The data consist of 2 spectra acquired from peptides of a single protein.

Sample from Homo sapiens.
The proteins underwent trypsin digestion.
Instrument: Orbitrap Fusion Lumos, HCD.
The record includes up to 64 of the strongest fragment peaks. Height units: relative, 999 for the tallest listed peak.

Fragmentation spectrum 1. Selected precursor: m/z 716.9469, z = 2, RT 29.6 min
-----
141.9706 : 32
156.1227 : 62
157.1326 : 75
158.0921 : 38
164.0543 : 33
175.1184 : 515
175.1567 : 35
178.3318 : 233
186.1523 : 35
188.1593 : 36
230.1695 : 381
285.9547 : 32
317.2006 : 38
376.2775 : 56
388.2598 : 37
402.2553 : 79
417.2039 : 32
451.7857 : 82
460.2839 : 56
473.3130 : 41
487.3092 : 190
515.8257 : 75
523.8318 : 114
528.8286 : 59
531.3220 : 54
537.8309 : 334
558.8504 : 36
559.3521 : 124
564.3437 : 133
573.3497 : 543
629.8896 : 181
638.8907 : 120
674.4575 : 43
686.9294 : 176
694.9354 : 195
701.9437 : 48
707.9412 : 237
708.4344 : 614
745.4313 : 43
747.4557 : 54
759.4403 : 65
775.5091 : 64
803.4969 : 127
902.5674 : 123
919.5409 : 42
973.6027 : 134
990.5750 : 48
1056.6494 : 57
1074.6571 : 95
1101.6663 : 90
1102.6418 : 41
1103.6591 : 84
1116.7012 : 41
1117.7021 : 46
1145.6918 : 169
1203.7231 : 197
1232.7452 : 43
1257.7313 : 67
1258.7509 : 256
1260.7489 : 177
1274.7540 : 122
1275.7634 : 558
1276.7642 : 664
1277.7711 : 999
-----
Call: [+229.1629]-SK[+229.1629]EVATAIR
Assignment confidence: 0.99
Peak annotations: [(158.0921, "y1-NH3"), (175.1184, "y1"), (230.1695, "cleaved tag"), (317.2006, "b1"), (451.7857, "b4^2+"), (460.2839, "y4"), (487.3092, "b5^2+"), (528.8286, "b6-H2O^2+"), (531.3220, "y5"), (537.8309, "b6^2+"), (558.8504, "y8^2+"), (564.3437, "b7-H2O^2+"), (573.3497, "b7^2+"), (629.8896, "b8^2+"), (674.4575, "b2"), (707.9412, "p-H2O^2+"), (708.4344, "p-NH3^2+"), (759.4403, "y7"), (775.5091, "a3"), (803.4969, "b3"), (902.5674, "b4"), (973.6027, "b5"), (1056.6494, "b6-H2O"), (1074.6571, "b6"), (1116.7012, "y8"), (1117.7021, "y8 isotope"), (1145.6918, "b7")]

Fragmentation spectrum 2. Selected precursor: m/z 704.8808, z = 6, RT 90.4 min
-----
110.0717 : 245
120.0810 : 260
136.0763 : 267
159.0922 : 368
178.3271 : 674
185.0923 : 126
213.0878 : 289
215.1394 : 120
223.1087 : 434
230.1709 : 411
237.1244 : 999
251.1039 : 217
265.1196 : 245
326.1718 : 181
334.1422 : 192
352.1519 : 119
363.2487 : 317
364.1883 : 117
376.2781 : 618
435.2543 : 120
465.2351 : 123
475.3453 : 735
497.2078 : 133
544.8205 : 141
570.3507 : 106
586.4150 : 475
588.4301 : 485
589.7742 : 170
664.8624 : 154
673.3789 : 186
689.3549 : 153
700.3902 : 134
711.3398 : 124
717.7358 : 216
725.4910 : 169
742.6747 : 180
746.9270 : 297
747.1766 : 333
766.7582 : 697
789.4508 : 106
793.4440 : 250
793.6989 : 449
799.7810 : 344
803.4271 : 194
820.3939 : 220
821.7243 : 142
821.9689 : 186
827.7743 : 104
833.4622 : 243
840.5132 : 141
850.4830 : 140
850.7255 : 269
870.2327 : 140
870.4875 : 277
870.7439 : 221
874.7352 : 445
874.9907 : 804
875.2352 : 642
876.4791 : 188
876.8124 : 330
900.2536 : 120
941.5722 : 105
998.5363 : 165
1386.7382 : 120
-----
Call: TYSYLTPDLWK[+229.1629]ETVFTK[+229.1629]SPYQEFTDHLVK[+229.1629]
Assignment confidence: 0.99
Peak annotations: [(110.0717, "imm H"), (120.0810, "imm F"), (136.0763, "imm Y"), (159.0922, "imm W"), (185.0923, "internal SP"), (213.0878, "internal PD"), (215.1394, "internal LT"), (223.1087, "internal YS-CO"), (230.1709, "cleaved tag"), (237.1244, "a2"), (251.1039, "internal YS"), (265.1196, "b2"), (326.1718, "internal PDL"), (334.1422, "b3-H2O"), (352.1519, "b3"), (363.2487, "y4^2+"), (364.1883, "internal SYL"), (376.2781, "y1"), (465.2351, "internal SYLT"), (475.3453, "y2"), (497.2078, "b4-H2O"), (544.8205, "y7^2+"), (588.4301, "y3"), (664.8624, "y9-NH3^2+"), (711.3398, "b6-H2O"), (717.7358, "y14^3+"), (725.4910, "y4"), (766.7582, "y15^3+"), (799.7810, "y16^3+"), (803.4271, "y11^2+"), (833.4622, "y17^3+"), (840.5132, "y5"), (876.4791, "y18^3+"), (876.8124, "y18^3+ isotope"), (941.5722, "y6")]

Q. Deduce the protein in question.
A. Small ribosomal subunit protein uS5 (RPS2, P15880).

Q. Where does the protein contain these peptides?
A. SKEVATAIR (144-152), TYSYLTPDLWKETVFTKSPYQEFTDHLVK (247-275).

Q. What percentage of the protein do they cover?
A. Residue count: 38 covered of 293 total (13%).